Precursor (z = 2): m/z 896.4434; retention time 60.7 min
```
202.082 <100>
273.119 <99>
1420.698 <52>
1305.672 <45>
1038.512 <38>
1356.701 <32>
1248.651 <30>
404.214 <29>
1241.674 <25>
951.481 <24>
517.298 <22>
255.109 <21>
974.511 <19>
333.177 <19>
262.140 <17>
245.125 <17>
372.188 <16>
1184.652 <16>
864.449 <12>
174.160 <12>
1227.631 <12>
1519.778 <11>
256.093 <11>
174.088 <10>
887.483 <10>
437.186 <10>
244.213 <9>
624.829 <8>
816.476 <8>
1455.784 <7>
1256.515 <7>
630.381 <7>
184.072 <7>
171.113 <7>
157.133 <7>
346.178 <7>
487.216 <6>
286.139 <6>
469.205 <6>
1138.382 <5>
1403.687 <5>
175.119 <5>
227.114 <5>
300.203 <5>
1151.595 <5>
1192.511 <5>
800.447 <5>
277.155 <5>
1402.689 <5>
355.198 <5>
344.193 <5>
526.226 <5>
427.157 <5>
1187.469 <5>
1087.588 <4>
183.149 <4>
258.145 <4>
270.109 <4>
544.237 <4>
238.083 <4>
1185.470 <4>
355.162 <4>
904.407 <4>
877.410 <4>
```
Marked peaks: 262.140 -> y_2 +DK, 333.177 -> y_3 +A, 404.214 -> y_4 +A, 517.298 -> y_5 +L, 630.381 -> y_6 +I, 864.449 -> y_8 +SM(+15.99), 951.481 -> y_9 +S, 1038.512 -> y_10 +S, 1151.595 -> y_11 +L, 1248.651 -> y_12 +P, 624.829 -> y_12++, 1305.672 -> y_13 +G, 1420.698 -> y_14 +D, 1519.778 -> y_15 +V, 202.082 -> b_2 +NS, 273.119 -> b_3 +A, 372.188 -> b_4 +V, 487.216 -> b_5 +D, 544.237 -> b_6 +G, 800.447 -> y_8-CH4SO, 887.483 -> y_9-CH4SO, 974.511 -> y_10-CH4SO, 1184.652 -> y_12-CH4SO, 1241.674 -> y_13-CH4SO, 1356.701 -> y_14-CH4SO, 1402.689 -> y_14-H2O, 184.072 -> b_2-H2O, 255.109 -> b_3-H2O, 256.093 -> b_3-NH3, 355.162 -> b_4-NH3, 469.205 -> b_5-H2O, 526.226 -> b_6-H2O, 174.088 -> a_2, 245.125 -> a_3, 344.193 -> a_4, 171.113 -> internal-AV, 258.145 -> internal-SAV, 270.109 -> internal-DGP, 286.139 -> internal-AVD, 355.198 -> internal-GPLS, 1403.687 -> y_14-H2O 13C
Candidate: NSAVDGPLSSSM(+15.99)ILAADK
Chance of being right: 99%
Elemental formula: C74H126N20O29S
Precursor error: +0.1 ppm
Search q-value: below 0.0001
Source protein: Ras GTPase activating protein, putative (EHI_035800, C4LY07)
Species: Entamoeba histolytica
Observed mass: 1790.872 Da
Order not fixed by the main ion series: N1-S2, S11-M12, D17-K18

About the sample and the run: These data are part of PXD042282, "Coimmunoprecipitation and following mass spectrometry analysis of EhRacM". The biological source of the sample is Entamoeba histolytica HM-1:IMSS. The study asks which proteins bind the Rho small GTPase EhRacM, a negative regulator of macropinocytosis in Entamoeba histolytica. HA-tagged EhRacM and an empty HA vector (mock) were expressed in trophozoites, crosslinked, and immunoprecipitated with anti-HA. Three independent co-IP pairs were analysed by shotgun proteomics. Sample details: strain: HM-1:IMSS; material: trophozoites; genotype: HA-EhRacM overexpression; treatment: DSP crosslinking; medium: BIS medium; extract: anti-HA co-immunoprecipitation eluate. Digestion: trypsin. The instrument in this experiment was Orbitrap Fusion Lumos.